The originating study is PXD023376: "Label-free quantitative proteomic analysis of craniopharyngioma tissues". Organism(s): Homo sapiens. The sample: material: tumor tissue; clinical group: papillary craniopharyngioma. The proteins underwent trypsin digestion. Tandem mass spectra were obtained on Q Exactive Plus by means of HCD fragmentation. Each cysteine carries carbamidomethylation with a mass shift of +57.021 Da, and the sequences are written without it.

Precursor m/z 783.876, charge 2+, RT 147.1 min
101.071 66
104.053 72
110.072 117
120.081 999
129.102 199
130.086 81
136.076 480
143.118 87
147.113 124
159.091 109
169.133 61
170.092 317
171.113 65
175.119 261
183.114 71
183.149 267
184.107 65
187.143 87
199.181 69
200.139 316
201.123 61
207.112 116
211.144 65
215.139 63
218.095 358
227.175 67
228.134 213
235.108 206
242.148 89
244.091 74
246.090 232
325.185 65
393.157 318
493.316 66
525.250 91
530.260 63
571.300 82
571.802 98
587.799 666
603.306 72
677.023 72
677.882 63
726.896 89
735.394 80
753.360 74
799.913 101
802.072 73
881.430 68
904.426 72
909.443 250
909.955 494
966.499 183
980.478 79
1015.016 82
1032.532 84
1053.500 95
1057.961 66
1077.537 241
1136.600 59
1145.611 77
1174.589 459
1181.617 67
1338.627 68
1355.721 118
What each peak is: imm(M) (104.053), imm(F) (120.081), y1-H2O (129.102), y1-NH3 (130.086), y1 (147.113), a2 (218.095), b2 (246.090), int. PNL (325.185), b3 (393.157), y4 (525.250), y10++ (587.799), y6 (753.360), y8 (980.478), y9 (1077.537), y10 (1174.589)
Ranked matches:
1. NMFPPNLVEACFK (firm, 99%)
Mods: only the fixed ones
Formula: C71H107N17O19S2
Monoisotopic mass: 1565.7371 Da
Share of listed intensity explained: 40%
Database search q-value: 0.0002
Residues whose order the peaks leave open: N1-M2, N6-L7, V8-E9, A10-F12